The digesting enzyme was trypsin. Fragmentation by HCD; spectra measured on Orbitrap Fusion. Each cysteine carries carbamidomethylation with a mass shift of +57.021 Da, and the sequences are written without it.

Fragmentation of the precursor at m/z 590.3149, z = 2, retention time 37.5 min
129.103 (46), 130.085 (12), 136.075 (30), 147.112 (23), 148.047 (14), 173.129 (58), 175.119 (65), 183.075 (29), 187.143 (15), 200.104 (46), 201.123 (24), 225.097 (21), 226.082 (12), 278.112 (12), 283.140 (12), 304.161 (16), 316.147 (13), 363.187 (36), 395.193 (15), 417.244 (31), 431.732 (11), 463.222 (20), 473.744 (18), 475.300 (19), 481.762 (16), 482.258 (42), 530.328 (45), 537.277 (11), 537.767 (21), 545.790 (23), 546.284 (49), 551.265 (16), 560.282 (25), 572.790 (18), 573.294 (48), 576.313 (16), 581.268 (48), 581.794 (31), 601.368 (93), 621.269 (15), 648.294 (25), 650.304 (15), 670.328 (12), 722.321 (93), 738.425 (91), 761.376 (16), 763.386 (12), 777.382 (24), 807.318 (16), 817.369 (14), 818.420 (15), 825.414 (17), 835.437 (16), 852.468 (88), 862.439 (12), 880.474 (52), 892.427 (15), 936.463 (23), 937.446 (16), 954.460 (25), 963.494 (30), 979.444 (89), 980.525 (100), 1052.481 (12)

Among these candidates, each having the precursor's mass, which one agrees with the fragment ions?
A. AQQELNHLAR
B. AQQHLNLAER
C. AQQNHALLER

C
Counting the matched b and y ions gives 4 for A, 5 for B and 11 for C.

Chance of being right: 99%
Fragment matches: 980.525 -> y8 | 601.368 -> y5 | 738.425 -> y6 | 852.468 -> y7 | 175.119 -> y1 | 546.284 -> y9-NH3^2 | 200.104 -> b2 | 530.328 -> y4 | 482.258 -> y8-NH3^2 | 417.244 -> y3 | 963.494 -> y8-NH3 | 183.075 -> b2-NH3 | 545.790 -> y9-H2O^2 | 481.762 -> y8-H2O^2 | 835.437 -> y7-NH3 | 304.161 -> y2 | 650.304 -> b6 | 763.386 -> b7